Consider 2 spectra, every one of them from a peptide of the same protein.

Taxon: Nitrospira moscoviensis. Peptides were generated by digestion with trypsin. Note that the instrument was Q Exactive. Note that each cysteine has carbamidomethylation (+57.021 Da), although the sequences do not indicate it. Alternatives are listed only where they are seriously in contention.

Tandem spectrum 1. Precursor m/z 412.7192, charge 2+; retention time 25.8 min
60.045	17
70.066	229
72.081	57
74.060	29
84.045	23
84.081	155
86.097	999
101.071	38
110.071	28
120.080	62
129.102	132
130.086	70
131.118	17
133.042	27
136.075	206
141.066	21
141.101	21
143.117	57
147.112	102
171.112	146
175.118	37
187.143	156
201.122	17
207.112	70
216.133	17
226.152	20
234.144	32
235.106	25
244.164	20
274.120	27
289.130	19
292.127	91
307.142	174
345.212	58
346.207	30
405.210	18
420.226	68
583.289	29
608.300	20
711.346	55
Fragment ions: 147.112 y1 | 307.142 y2 | 420.226 y3 | 583.289 y4 | 711.346 y6 | 171.112 b2 | 405.210 b4 | 129.102 y1-H2O | 130.086 y1-NH3 | 289.130 y2-H2O | 143.117 a2 | 207.112 internal AY-CO | 235.106 internal AY | 274.120 internal LC | 292.127 internal GAY | 84.081 Imm-K-NH3 | 86.097 Imm-L/I | 133.042 Imm-C(cam) | 136.075 Imm-Y
Leading candidate: LGAYLCK
Reliability: 99%

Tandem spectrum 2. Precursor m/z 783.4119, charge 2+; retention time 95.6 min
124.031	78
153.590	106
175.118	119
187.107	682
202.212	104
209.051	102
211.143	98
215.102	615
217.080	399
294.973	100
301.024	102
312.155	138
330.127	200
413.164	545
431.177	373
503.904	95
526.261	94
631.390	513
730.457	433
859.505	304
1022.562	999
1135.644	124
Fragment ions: 175.118 y1 | 631.390 y5 | 730.457 y6 | 859.505 y7 | 1022.562 y8 | 1135.644 y9 | 215.102 b2 | 330.127 b3 | 431.177 b4 | 413.164 b4-H2O | 187.107 a2 | 211.143 internal PI | 217.080 internal DT
Leading candidate: DVDTIYEVPIVFR
Reliability: 99%

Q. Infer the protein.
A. CTP synthase (pyrG, A0A0K2GFH0).

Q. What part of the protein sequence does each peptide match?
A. DVDTIYEVPIVFR (239-251), LGAYLCK (431-437).

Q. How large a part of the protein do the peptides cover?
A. Out of 533 residues, 20; that is 4%.